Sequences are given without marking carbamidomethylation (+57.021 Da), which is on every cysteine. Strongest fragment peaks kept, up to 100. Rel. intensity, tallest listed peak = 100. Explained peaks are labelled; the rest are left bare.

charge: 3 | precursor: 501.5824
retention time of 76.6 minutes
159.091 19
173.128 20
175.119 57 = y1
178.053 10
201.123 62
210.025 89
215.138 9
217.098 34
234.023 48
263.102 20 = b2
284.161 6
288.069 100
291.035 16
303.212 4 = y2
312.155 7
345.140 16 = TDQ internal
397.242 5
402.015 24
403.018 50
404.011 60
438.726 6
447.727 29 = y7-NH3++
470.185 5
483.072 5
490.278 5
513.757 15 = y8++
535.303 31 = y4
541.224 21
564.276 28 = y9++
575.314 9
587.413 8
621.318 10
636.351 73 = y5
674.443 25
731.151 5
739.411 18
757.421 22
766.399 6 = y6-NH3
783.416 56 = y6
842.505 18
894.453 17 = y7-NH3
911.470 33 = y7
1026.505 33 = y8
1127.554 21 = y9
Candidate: FDITDQFTMTKR, 0.99
Modified residues: none
Chemical formula: C66H103N17O21S
Monoisotopic mass: 1501.7235 Da
Error: +1.2 ppm
Backbone bonds with an ion: 9 of 11
Organism: Salmo salar
Residues the ladder does not order: F1-D2, M9-T10

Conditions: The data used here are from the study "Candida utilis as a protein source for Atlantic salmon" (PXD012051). This sample is of Salmo salar origin. Recorded for this sample: material: blood plasma. The protein sample was treated with trypsin for digestion. Tandem mass spectra were obtained on Q Exactive.